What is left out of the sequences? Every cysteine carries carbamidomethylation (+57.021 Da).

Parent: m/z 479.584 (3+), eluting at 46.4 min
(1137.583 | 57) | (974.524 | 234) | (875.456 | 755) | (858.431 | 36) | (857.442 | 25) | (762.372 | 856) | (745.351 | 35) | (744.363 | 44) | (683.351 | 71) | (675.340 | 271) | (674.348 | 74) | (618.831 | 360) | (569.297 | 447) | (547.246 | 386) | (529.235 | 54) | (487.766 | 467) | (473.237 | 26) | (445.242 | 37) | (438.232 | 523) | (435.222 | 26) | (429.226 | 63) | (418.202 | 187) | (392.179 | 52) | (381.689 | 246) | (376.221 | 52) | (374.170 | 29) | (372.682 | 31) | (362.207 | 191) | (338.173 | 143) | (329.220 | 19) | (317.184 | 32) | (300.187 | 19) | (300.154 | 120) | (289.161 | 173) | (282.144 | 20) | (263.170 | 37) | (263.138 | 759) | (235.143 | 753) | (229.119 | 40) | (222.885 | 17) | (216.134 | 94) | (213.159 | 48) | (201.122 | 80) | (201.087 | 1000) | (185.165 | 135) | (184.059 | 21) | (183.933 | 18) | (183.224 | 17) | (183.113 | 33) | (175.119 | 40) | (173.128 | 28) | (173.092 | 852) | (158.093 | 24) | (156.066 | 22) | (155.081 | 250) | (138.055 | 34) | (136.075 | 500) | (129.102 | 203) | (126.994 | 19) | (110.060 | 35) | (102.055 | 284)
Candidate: AEVYVLSKEEGGR (very high, 99%)
Modified residues: none; Matched intensity: 93%; Backbone bonds with an ion: 11 of 12; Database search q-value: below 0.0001; Precursor neutral mass: 1435.730 Da; Residues whose order the peaks leave open: none
Labelled peaks: 102.055 imm E, 136.075 imm Y, 158.093 y1-NH3, 173.092 a2, 173.128 internal-LS-CO, 175.119 y1, 183.113 internal-LS-H2O, 185.165 internal-VL-CO, 201.087 b2, 201.122 internal-LS, 213.159 internal-VL, 216.134 internal-SK, 229.119 internal-EV, 235.143 internal-VY-CO, 263.138 internal-VY, 282.144 b3-H2O, 289.161 y3, 300.154 b3, 329.220 internal-LSK, 338.173 y6^2+, 362.207 internal-VYV, 372.682 y7-H2O^2+, 374.170 internal-EVY-H2O, 376.221 internal-YVL, 381.689 y7^2+, 392.179 internal-EVY, 418.202 y4, 429.226 y8-H2O^2+, 438.232 y8^2+, 487.766 y9^2+, 529.235 y5-H2O, 547.246 y5, 569.297 y10^2+, 618.831 y11^2+, 674.348 y12-H2O^2+, 675.340 y6, 683.351 y12^2+, 744.363 y7-H2O, 745.351 y7-NH3, 762.372 y7, 857.442 y8-H2O, 858.431 y8-NH3, 875.456 y8, 974.524 y9, 1137.583 y10

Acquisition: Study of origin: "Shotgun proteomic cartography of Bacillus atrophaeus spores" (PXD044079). The sample material stems from Bacillus atrophaeus ATCC 9372. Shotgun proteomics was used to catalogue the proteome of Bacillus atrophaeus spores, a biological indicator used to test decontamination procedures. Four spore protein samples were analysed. Experimental condition: strain: ATCC 9372; material: spores; extract: SDS-PAGE single band, trypsin digest. Digestion of the proteins employed trypsin. The instrument in this experiment was Q Exactive HF.